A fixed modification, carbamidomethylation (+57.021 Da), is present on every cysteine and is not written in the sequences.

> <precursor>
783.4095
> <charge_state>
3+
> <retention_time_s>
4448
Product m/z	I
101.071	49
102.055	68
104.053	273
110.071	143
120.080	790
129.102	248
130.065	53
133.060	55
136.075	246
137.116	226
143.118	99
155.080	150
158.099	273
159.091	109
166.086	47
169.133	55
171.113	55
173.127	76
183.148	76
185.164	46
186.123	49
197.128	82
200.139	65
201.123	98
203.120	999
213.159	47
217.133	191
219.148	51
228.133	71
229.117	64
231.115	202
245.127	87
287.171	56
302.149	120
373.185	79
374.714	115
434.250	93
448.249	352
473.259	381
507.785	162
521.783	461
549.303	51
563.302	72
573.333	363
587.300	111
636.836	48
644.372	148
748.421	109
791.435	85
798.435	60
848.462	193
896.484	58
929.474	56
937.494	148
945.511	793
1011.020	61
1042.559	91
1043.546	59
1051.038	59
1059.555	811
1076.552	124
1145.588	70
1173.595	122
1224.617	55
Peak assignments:
y5+ 573.33
y5++ 287.17
y6+ +A 644.37
y7+ +F 791.44
y8+ +G 848.46
y9+ +P 945.51
y9++ 473.26
y10+ +M 1076.55
y16++ 937.49
y17++ +F 1011.02
y18++ +P 1059.56
b2+ +MV 231.12
b9++ 563.30
b10++ +F 636.84
y18-NH3++ 1051.04
a2+ 203.12
internal PG 155.08
internal VP-CO 169.13
internal VP 197.13
internal PF-CO 217.13
internal PF 245.13
internal PGF 302.15
internal PGFA 373.19
internal PFPRLH 748.42
internal PRLHFF 798.44
immonium M 104.05
immonium H 110.07
immonium F 120.08
Rank 1: MVPFPRLHFFMPGFAPLTSR
Reliability: very high
Modifications: none | Calculated monoisotopic mass: 2347.2122 Da | Precursor error: -2.4 ppm | Bonds covered: 10 of 19 | Measured neutral mass: 2347.207 Da | Order not fixed by the main ion series: M1-V2, P5-F9, P16-R20

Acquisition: Sample origin: Homo sapiens. Sample conditions: material: cell lysate; method: SILAC, Q Exactive; silac pair: MCF-10A vs MCF-7. MS/MS fragmentation: HCD.